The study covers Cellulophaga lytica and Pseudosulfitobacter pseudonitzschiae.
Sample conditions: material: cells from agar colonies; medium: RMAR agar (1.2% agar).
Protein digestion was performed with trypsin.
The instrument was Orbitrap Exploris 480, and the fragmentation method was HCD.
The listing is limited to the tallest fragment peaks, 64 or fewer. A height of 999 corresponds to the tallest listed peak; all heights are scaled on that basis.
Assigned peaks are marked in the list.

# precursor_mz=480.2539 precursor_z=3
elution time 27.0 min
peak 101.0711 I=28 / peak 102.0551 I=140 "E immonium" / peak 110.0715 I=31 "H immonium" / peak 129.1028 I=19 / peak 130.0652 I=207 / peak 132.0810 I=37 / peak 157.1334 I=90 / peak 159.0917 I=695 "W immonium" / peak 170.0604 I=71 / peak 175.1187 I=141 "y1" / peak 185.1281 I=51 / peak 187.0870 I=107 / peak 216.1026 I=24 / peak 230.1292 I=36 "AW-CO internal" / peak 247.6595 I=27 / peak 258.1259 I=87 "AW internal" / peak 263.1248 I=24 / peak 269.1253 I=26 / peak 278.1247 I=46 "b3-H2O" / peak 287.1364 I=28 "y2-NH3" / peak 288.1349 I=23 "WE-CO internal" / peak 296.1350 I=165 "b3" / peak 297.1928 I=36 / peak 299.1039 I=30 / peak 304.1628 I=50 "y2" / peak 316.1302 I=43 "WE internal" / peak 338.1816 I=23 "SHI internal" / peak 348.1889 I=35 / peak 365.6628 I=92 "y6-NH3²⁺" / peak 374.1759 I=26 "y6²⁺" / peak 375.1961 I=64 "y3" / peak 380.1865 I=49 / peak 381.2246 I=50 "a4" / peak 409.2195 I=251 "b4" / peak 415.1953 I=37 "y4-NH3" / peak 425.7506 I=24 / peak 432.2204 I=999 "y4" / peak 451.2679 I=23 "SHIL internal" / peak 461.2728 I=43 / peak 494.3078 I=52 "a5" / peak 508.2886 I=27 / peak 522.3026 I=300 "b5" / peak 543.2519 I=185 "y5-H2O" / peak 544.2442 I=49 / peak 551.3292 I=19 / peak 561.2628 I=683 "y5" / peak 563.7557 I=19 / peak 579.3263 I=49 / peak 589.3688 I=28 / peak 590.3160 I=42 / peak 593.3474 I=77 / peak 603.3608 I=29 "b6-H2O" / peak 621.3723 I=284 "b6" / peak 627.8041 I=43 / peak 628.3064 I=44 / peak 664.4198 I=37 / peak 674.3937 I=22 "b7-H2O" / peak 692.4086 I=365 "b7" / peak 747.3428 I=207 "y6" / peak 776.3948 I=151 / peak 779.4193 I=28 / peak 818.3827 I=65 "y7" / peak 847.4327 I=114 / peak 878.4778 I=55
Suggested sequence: ASHILVAWEGAER - 99%
Formula: C64H99N19O19
Mass error: +2.4 ppm
Intensity explained: 75%
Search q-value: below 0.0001
Protein: Periplasmic chaperone PpiD (Celly_0796, F0RCF1)
Measured neutral mass: 1437.740 Da
Residues the ladder does not order: A1-H3